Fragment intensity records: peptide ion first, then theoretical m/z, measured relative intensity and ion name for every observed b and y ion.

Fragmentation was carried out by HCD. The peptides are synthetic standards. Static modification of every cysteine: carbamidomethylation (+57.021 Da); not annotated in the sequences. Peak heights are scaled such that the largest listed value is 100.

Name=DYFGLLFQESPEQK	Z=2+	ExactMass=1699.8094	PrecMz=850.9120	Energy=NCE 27
|| m/z (Th) || intensity [%] || ion ||
|| 147.1128 || 6 || y1 ||
|| 275.1714 || 11 || y2 ||
|| 279.0975 || 37 || b2 ||
|| 404.2140 || 2 || y3 ||
|| 426.1660 || 13 || b3 ||
|| 483.1874 || 46 || b4 ||
|| 496.7378 || 2 || y8²⁺ ||
|| 501.2667 || 74 || y4 ||
|| 553.2798 || 2 || y9²⁺ ||
|| 588.2988 || 41 || y5 ||
|| 596.2715 || 39 || b5 ||
|| 609.8219 || 1 || y10²⁺ ||
|| 709.3555 || 21 || b6 ||
|| 711.8668 || 11 || y12²⁺ ||
|| 717.3414 || 28 || y6 ||
|| 845.4000 || 34 || y7 ||
|| 856.4240 || 8 || b7 ||
|| 984.4825 || 3 || b8 ||
|| 992.4683 || 100 || y8 ||
|| 1105.5524 || 70 || y9 ||
|| 1113.5251 || 5 || b9 ||
|| 1200.5571 || 3 || b10 ||
|| 1218.6365 || 10 || y10 ||
|| 1275.6580 || 34 || y11 ||
|| 1422.7263 || 7 || y12 ||

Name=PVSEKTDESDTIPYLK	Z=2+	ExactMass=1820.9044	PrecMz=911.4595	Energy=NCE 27
|| m/z (Th) || intensity [%] || ion ||
|| 147.1128 || 8 || y1 ||
|| 197.1284 || 12 || b2 ||
|| 260.1969 || 16 || y2 ||
|| 284.1605 || 9 || b3 ||
|| 413.2031 || 12 || b4 ||
|| 423.2602 || 3 || y3 ||
|| 520.3130 || 100 || y4 ||
|| 541.2980 || 16 || b5 ||
|| 642.3457 || 7 || b6 ||
|| 734.4447 || 4 || y6 ||
|| 757.3727 || 7 || b7 ||
|| 813.3989 || 10 || y14²⁺ ||
|| 886.4153 || 6 || b8 ||
|| 936.5037 || 3 || y8 ||
|| 1065.5463 || 4 || y9 ||
|| 1088.4742 || 7 || b10 ||
|| 1180.5732 || 7 || y10 ||
|| 1281.6208 || 14 || y11 ||
|| 1302.6060 || 22 || b12 ||
|| 1409.7158 || 3 || y12 ||

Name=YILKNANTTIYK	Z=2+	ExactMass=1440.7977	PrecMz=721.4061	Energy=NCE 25
|| m/z (Th) || intensity [%] || ion ||
|| 147.1128 || 25 || y1 ||
|| 277.1547 || 62 || b2 ||
|| 310.1761 || 50 || y2 ||
|| 390.2387 || 19 || b3 ||
|| 423.2602 || 6 || y3 ||
|| 526.7904 || 31 || y9²⁺ ||
|| 583.3324 || 100 || y10²⁺ ||
|| 632.3766 || 6 || b5 ||
|| 639.8745 || 12 || y11²⁺ ||
|| 739.3985 || 12 || y6 ||
|| 810.4356 || 19 || y7 ||
|| 924.4785 || 69 || y8 ||
|| 1019.5520 || 6 || b9 ||
|| 1052.5735 || 25 || y9 ||
|| 1132.6361 || 12 || b10 ||
|| 1165.6576 || 31 || y10 ||